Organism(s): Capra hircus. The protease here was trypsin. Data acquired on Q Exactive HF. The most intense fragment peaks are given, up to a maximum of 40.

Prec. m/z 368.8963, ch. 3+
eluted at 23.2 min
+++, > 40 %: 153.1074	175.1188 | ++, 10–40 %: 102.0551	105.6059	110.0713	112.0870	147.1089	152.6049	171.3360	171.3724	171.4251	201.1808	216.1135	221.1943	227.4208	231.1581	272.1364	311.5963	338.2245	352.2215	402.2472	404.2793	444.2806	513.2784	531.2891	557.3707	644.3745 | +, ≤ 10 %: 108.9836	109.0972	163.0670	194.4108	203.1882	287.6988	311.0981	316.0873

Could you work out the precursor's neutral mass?
The expression (m/z − 1.00728) × 3 evaluates to 1103.667 Da.

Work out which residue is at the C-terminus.
Arginine, symbol R.

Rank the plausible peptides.
(+304.21)-VGLEINR (probable, 90%)

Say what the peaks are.
y1 at 175.1188 | y3 at 402.2472 | y4 at 531.2891 | y5 at 644.3745 | b1 at 404.2793 | y2-NH3 at 272.1364 | y4-H2O at 513.2784 | Imm-E at 102.0551 | Imm-R-NH3 at 112.0870

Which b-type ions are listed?
b1.

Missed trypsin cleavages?
Zero missed sites.

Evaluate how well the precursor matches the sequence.
The computed m/z is 368.8941; the error is therefore +5.9 ppm.

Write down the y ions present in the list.
y1, y3, y4 and y5.